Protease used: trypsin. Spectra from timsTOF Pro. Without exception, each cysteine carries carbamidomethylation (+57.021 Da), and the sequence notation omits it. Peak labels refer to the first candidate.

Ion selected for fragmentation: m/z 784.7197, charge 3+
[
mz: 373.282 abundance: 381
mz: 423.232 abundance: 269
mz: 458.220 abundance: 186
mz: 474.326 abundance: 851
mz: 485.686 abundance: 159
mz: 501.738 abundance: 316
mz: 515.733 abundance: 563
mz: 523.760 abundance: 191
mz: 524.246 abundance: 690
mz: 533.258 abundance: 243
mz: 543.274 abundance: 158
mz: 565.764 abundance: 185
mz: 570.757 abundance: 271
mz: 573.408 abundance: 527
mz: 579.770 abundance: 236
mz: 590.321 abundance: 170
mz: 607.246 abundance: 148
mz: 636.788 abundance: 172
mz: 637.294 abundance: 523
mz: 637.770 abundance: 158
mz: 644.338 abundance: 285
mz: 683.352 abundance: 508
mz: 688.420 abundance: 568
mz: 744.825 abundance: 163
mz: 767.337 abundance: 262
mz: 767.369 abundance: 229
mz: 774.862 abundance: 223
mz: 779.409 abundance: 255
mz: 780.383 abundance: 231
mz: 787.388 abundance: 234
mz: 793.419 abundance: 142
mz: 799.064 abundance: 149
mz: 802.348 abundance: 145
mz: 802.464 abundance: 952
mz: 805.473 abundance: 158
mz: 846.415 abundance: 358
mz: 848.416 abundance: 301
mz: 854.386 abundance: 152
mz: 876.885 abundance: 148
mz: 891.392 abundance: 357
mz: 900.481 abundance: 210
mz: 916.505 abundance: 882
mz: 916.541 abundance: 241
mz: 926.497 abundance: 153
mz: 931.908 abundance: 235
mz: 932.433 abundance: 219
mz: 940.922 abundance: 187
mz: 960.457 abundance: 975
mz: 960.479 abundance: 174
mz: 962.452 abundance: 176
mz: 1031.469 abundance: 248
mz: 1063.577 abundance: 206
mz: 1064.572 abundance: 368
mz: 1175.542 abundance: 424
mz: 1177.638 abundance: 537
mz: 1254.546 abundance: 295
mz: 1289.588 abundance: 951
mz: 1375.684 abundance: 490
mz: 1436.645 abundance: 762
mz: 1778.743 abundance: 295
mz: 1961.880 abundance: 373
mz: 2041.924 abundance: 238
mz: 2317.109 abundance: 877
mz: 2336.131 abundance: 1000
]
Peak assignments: 373.282 (y3 +LLK), 474.326 (y4 +T), 688.420 (y6 +DV), 802.464 (y7 +N), 916.505 (y8 +N), 1063.577 (y9 +F), 1177.638 (y10 +N), 423.232 (b4), 683.352 (b6 +PY), 846.415 (b7 +Y), 960.457 (b8 +N), 524.246 (b9^2 +S), 1175.542 (b10 +Q), 1289.588 (b11 +N), 1436.645 (b12 +F), 644.338 (y11-18^2), 1375.684 (y12-17), 515.733 (b9-17^2), 579.770 (b10-17^2), 636.788 (b11-17^2), 767.337 (b13-17^2), 1961.880 (b17-18)
Match: AITHPYYNSQNFNNDVTLLK (99%)
Monoisotopic mass: 2351.1546 Da; Precursor error: -7.4 ppm; Matched intensity: 51%; Cleavages seen: 12 of 19; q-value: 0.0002; Observed mass: 2351.137 Da